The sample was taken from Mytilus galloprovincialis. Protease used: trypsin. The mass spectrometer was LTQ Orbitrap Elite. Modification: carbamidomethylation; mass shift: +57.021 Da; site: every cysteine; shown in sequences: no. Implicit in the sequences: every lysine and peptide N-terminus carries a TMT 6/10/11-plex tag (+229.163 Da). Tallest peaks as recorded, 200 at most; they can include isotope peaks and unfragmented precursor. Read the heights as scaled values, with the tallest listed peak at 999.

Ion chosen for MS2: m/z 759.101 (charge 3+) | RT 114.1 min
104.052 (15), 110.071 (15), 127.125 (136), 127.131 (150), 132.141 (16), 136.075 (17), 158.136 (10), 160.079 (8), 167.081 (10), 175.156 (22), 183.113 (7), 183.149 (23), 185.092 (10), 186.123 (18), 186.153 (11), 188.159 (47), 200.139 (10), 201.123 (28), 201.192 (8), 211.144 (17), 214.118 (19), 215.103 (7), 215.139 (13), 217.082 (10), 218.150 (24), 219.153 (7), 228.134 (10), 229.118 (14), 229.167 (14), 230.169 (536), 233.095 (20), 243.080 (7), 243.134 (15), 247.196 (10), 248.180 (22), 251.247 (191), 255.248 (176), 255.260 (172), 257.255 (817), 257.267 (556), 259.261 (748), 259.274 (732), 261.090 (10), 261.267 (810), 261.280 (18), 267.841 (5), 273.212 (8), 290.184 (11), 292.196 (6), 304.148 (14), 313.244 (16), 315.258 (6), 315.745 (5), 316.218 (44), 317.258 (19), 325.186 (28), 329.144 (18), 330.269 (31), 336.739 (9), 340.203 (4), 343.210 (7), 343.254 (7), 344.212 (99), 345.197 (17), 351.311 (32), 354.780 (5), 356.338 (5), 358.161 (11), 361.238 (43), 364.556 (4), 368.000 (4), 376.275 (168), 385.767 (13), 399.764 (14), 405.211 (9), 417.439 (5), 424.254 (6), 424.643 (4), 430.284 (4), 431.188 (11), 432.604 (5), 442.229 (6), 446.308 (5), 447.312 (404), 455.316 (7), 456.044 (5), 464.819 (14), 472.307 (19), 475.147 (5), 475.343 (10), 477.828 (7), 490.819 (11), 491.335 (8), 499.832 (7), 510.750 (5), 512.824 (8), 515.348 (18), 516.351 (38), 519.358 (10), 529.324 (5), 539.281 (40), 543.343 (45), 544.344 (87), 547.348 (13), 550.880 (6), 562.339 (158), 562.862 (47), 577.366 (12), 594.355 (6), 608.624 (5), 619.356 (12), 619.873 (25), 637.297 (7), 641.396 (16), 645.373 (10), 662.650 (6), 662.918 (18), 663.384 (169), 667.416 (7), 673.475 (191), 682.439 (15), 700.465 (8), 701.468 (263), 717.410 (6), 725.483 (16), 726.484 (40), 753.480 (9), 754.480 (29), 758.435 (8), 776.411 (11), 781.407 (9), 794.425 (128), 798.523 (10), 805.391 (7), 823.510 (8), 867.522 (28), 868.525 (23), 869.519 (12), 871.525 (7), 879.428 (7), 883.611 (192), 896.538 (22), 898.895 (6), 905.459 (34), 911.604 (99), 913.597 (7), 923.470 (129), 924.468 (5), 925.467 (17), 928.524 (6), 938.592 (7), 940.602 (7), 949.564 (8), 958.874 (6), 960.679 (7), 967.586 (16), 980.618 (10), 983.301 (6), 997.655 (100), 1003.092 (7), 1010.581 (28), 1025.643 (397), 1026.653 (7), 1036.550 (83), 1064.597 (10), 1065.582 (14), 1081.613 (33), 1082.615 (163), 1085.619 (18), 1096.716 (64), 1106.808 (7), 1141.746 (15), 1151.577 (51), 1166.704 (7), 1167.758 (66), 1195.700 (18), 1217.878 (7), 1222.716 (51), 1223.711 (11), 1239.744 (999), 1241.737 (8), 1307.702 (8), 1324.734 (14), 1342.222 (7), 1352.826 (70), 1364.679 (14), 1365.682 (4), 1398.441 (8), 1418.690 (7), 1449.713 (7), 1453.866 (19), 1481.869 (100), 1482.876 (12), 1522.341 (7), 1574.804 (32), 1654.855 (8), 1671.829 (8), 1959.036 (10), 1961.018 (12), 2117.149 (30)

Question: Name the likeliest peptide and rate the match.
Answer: NKPINVDIEMTN(deam)AK (99%)

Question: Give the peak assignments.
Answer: Imm-M at 104.052, tag reporter at 127.125, tag reporter at 127.131, tag ion at 230.169, a1 at 316.218, int PIN at 325.186, int NVD at 329.144, b1 at 344.212, int DIE at 358.161, y1 at 376.275, b3²⁺ at 399.764, int PINV at 424.254, y2-NH3 at 430.284, int INVD at 442.229, y2 at 447.312, int PINVD at 539.281, y3 at 562.339, b6²⁺ at 562.862, y4-H2O at 645.373, y4 at 663.384, a2 at 673.475, int KPIN at 682.439, b2 at 701.468, y5-H2O at 776.411, y5 at 794.425, b3 at 798.523, a4 at 883.611, y6-H2O at 905.459, b4 at 911.604, y6 at 923.470, y6 M+1 at 924.468, a5 at 997.655, b5 at 1025.643, b5 M+1 at 1026.653, y7 at 1036.550, y8 at 1151.577, b7-NH3 at 1222.716, b7-NH3 M+1 at 1223.711, b7 at 1239.744, b8 at 1352.826, y10 at 1364.679, y10 M+1 at 1365.682, a9 at 1453.866, b9 at 1481.869, b9 M+1 at 1482.876